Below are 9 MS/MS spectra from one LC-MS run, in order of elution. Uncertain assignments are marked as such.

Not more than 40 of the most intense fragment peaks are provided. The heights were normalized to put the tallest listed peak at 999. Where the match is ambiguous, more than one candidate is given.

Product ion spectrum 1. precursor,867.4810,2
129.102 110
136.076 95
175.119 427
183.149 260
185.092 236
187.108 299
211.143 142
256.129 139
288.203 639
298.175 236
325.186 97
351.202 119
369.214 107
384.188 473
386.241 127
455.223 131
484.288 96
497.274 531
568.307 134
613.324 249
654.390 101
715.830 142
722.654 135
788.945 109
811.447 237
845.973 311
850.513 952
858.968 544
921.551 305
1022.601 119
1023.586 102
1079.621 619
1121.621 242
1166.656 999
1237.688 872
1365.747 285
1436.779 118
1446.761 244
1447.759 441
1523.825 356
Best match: no confident match

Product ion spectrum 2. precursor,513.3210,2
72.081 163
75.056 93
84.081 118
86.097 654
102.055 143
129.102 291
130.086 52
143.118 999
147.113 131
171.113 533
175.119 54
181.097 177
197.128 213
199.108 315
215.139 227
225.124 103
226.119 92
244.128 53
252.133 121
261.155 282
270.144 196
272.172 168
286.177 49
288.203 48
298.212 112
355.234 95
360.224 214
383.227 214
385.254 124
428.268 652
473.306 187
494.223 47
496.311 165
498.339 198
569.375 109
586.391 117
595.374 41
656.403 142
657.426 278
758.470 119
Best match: TEIIAILPR (80%); alternatively TIEIAILPR (5%)
The order of two neighbouring residues is in doubt.
Marked peaks (top candidate): 86.097 Imm-L/I, 102.055 Imm-E, 175.119 y1, 272.172 y2, 385.254 y3, 498.339 y4, 569.375 y5

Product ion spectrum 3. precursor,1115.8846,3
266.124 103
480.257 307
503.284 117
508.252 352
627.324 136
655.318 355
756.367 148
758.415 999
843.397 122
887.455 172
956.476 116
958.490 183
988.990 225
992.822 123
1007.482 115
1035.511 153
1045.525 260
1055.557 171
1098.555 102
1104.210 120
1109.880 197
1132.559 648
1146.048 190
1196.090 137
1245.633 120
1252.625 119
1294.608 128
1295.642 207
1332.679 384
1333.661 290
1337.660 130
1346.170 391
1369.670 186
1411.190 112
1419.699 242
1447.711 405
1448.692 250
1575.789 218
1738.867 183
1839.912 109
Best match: not identified

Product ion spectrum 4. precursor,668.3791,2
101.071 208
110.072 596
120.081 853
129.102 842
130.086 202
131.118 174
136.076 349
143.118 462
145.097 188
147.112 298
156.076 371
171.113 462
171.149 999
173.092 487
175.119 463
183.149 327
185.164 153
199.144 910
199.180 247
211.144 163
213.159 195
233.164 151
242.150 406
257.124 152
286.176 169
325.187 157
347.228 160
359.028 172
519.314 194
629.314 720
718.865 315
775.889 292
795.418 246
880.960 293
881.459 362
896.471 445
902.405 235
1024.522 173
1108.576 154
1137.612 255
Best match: unknown

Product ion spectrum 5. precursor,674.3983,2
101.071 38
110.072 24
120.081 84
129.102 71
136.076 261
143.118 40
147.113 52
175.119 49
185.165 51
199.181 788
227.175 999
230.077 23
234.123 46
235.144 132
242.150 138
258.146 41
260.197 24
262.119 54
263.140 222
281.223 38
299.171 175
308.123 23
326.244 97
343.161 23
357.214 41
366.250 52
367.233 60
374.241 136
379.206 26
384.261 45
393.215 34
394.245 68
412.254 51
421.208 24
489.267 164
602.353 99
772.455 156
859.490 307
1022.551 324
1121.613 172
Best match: LLVQVASIYDVK (25%)
Marked peaks: 101.071 Imm-Q, 129.102 y1-H2O, 136.076 Imm-Y, 147.113 y1, 199.181 a2, 227.175 b2, 258.146 int VAS, 299.171 int QVA, 326.244 b3, 1022.551 y9, 1121.613 y10

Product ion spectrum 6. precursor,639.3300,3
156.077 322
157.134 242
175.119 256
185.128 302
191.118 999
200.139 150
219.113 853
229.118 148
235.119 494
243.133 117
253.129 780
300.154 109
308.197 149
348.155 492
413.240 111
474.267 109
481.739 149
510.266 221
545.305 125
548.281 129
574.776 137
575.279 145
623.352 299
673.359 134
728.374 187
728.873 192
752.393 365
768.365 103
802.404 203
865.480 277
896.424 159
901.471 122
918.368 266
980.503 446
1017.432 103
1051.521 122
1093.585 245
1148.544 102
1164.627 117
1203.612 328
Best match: no confident match

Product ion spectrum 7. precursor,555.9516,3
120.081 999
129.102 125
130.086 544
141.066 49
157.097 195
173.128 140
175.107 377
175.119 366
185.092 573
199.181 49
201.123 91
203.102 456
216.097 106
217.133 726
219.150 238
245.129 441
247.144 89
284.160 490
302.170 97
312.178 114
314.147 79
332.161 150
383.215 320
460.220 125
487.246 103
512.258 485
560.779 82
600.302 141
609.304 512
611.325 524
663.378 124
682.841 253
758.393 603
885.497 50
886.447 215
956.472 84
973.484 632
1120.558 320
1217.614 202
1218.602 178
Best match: unassigned

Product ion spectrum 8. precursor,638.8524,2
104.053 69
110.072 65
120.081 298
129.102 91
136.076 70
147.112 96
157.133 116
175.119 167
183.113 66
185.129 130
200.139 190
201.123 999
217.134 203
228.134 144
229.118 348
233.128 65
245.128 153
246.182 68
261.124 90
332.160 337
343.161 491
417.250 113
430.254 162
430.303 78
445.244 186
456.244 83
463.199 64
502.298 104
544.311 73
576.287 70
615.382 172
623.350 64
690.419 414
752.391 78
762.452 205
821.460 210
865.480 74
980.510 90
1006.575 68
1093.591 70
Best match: no reliable match

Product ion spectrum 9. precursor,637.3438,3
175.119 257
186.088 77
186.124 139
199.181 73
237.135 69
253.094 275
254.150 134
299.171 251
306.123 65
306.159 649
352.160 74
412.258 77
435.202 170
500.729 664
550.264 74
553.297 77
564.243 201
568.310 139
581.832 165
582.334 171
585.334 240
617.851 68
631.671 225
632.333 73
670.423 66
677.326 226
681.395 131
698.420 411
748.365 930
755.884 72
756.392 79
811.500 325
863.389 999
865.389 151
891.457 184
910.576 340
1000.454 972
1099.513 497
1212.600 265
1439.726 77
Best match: no peptide assigned

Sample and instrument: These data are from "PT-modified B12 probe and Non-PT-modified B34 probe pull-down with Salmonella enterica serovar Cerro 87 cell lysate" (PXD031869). The sample analysed here came from Salmonella enterica subsp. enterica serovar Cerro. Pull-down of proteins from Salmonella enterica serovar Cerro 87 lysate using biotinylated DNA probes with or without phosphorothioate (PT) modification. The design compares proteins bound to the PT-modified probe (B12) with those bound to the non-PT probe (B34), which has the same sequence. Streptavidin bead pull-down with biotinylated DNA probes, SDS-PAGE, in-gel trypsin digestion, Strata X desalting, nano-LC C18 (44 min gradient), Q Exactive HCD MS/MS, Mascot search. Conditions of this sample: strain: Cerro 87; material: cell lysate pull-down; medium: LB; treatment: PT-modified DNA probe B12 pull-down. The peptides come from proteins digested with trypsin. Instrument: Q Exactive.